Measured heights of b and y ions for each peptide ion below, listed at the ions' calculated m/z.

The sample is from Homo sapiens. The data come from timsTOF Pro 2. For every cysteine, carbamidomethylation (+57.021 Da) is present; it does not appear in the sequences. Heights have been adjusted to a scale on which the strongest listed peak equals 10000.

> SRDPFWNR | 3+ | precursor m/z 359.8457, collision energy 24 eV
289.162[3013] <y2>
456.220[5781] <b4>
475.241[10000] <y3>
495.749[6206] <y7++>
603.289[4458] <b5>

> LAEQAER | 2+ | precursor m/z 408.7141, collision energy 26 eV
185.128[431] <b2>
375.199[4067] <y3>
503.257[4258] <y4>
632.300[7178] <y5>
703.337[10000] <y6>

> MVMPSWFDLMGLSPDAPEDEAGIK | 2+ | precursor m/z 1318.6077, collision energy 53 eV
231.116[782] <b2>
517.298[4783] <y5>
732.321[6694] <b6>
858.420[4175] <y8>
879.389[3479] <b7>
929.457[8174] <y9>
994.416[10000] <b8>
1107.500[870] <b9>
1141.537[3218] <y11>
1228.569[5654] <y12>
1295.562[5479] <b11>

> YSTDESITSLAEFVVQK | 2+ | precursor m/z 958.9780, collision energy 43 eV
251.103[2642] <b2>
275.171[4978] <y2>
374.240[2598] <y3>
467.177[5063] <b4>
473.308[5322] <y4>
596.220[2944] <b5>
620.377[5107] <y5>
683.252[2771] <b6>
749.419[5410] <y6>
796.336[3853] <b7>
820.456[4761] <y7>
897.384[3594] <b8>
933.540[1039] <y8>
984.416[2510] <b9>
1020.572[2944] <y9>
1097.500[2424] <b10>
1121.620[10000] <y10>
1168.537[3550] <b11>
1234.704[1472] <y11>
1321.736[433] <y12>

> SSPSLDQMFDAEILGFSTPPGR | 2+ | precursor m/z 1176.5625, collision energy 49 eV
359.156[4658] <b4>
426.246[10000] <y4>
472.240[5000] <b5>
818.416[2261] <y8>
931.500[3562] <y9>
1044.584[6094] <y10>
1179.499[5000] <b11>
1308.541[1918] <b12>
1359.690[959] <y13>
1637.799[3081] <y15>